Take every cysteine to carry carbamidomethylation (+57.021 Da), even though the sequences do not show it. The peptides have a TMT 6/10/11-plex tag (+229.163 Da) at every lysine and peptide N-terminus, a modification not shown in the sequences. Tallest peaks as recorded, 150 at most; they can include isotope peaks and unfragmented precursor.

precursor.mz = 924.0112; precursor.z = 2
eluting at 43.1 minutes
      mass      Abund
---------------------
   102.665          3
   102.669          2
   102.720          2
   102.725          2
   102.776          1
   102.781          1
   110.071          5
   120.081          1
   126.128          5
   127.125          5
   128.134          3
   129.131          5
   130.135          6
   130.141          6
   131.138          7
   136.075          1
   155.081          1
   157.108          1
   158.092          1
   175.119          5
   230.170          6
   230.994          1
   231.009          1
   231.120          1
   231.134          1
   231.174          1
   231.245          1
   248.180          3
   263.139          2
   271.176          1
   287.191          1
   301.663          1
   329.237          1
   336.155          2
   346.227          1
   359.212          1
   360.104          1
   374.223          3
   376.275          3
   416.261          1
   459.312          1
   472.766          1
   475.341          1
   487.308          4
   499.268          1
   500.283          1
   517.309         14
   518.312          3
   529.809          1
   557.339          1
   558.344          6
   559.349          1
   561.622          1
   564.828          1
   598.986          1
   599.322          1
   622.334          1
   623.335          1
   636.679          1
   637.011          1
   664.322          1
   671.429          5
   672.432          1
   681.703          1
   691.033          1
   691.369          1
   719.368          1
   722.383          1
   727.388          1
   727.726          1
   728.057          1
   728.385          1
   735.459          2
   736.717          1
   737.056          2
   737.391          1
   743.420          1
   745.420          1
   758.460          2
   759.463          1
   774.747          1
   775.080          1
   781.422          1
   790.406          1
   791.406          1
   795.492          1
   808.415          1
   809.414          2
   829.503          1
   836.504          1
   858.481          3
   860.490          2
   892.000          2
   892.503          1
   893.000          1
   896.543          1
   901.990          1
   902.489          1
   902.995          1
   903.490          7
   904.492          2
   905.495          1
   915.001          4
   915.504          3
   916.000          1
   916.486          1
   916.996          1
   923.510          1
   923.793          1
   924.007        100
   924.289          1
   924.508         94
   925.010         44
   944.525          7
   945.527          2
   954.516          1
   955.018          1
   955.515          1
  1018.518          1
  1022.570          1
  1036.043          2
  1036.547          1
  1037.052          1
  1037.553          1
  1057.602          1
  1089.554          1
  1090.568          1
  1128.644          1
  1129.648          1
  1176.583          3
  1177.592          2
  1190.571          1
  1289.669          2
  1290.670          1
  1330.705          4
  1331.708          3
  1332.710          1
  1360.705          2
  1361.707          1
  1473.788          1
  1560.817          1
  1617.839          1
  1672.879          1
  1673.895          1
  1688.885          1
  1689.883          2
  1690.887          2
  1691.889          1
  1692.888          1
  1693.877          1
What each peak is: 924.01 (parent^2+), 924.51 (parent^2+ M+1), 925.01 (parent^2+ M+2), 517.31 (y5), 131.14 (reporter), 944.53 (b8), 903.49 (y9), 130.14 (reporter), 558.34 (b4), 130.14 (reporter), 230.17 (whole tag), 175.12 (y1), 126.13 (reporter), 127.13 (reporter), 129.13 (reporter), 671.43 (b5), 1330.71 (b12), 487.31 (b3), 915.00 (parent-18^2+), 915.50 (parent-18^2+ M+1), 128.13 (reporter), 1176.58 (y12), 518.31 (y5 M+1), 374.22 (b2), 1331.71 (b12 M+1), 945.53 (b8 M+1), 904.49 (y9 M+1), 758.46 (b6), 1177.59 (y12 M+1), 1360.71 (y14), 1289.67 (y13), 1290.67 (y13 M+1), 287.19 (b1), 916.00 (parent-18^2+ M+2), 559.35 (b4 M+1), 672.43 (b5 M+1), 459.31 (a3), 829.50 (b7), 271.18 (y2-17), 1128.64 (b10), 1057.60 (b9), 1018.52 (y10), 1089.55 (y11), 790.41 (y8), 346.23 (a2), 1361.71 (y14 M+1), 791.41 (y8 M+1), 1129.65 (b10 M+1), 1560.82 (y16), 1473.79 (y15), 416.26 (y4), 719.37 (y7), 1332.71 (b12 M+2), 759.46 (b6 M+1), 158.09 (y1-17), 500.28 (y5-17), 1672.88 (b16), 157.11 (y1-18), 1673.90 (b16 M+1), 905.50 (y9 M+2)
Best hit: GSLALSADLASDTGALR
Reliability: 99%
Modifications: only the fixed ones
Elemental formula: C75[13C]4H136N21[15N]O28
Calculated monoisotopic mass: 1845.9999 Da
Precursor mass error: +4.3 ppm
Matched intensity: 80%
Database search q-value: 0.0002
Order not fixed by the main ion series: S11-D12, G14-L16

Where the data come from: Sample source (organism): Oceanidesulfovibrio marinus. Sample conditions: run type: fraction series; strain: CS1; material: cells. Digestion was done with trypsin. How were the spectra acquired? On Q Exactive Plus, using HCD.